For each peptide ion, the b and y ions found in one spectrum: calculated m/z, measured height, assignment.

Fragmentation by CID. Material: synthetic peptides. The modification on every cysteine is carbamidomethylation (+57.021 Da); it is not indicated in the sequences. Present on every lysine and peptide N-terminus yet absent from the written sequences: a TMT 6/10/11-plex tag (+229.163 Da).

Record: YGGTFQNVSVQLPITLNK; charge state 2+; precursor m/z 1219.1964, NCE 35
376.28 7 y(1)
393.23 4 b(1)
450.26 2 b(2)
490.32 15 y(2)
507.28 2 b(3)
603.40 10 y(3)
608.32 6 b(4)
704.45 25 y(4)
755.39 9 b(5)
817.53 2 y(5)
883.45 16 b(6)
914.59 100 y(6)
915.54 46 y(14)(2+)
997.49 27 b(7)
1027.67 28 y(7)
1096.56 38 b(8)
1155.73 36 y(8)
1183.59 22 b(9)
1254.80 15 y(9)
1282.66 18 b(10)
1341.83 40 y(10)
1410.72 39 b(11)
1440.90 7 y(11)
1523.81 62 b(12)
1554.94 12 y(12)
1620.86 2 b(13)
1683.00 6 y(13)
1733.94 11 b(14)
1830.07 3 y(14)
1834.99 4 b(15)
1931.12 3 y(15)
1948.07 5 b(16)
1988.14 1 y(16)

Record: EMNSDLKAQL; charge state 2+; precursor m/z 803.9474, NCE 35
331.20 12 y(3)
359.21 26 b(1)
490.25 14 b(2)
559.32 6 y(8)(2+)
604.30 20 b(3)
624.84 19 y(9)(2+)
638.85 100 b(7)(2+)
674.37 48 b(8)(2+)
688.46 30 y(4)
691.33 13 b(4)
738.40 89 b(9)(2+)
806.36 21 b(5)
916.57 10 y(6)
919.44 14 b(6)
1003.60 16 y(7)
1117.64 19 y(8)
1248.68 24 y(9)
1276.70 3 b(7)
1347.73 3 b(8)

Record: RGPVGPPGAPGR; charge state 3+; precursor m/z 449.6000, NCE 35
175.12 10 y(1)
193.64 5 b(1)(2+)
222.15 4 b(2)(2+)
229.13 1 y(5)(2+)
270.68 4 b(3)(2+)
277.66 20 y(6)(2+)
320.21 10 b(4)(2+)
326.18 53 y(7)(2+)
329.19 12 y(3)
348.72 29 b(5)(2+)
354.69 2 y(8)(2+)
386.27 6 b(1)
397.25 60 b(6)(2+)
400.23 7 y(4)
404.23 2 y(9)(2+)
443.29 19 b(2)
457.25 15 y(5)
474.28 27 b(8)(2+)
481.26 2 y(11)(2+)
509.80 90 b(9)(2+)
540.35 3 b(3)
554.30 100 y(6)
558.33 5 b(10)(2+)
586.84 35 b(11)(2+)
639.41 8 b(4)
651.36 17 y(7)
696.44 11 b(5)
708.38 14 y(8)
904.50 3 y(10)
961.52 2 y(11)
1018.60 2 b(9)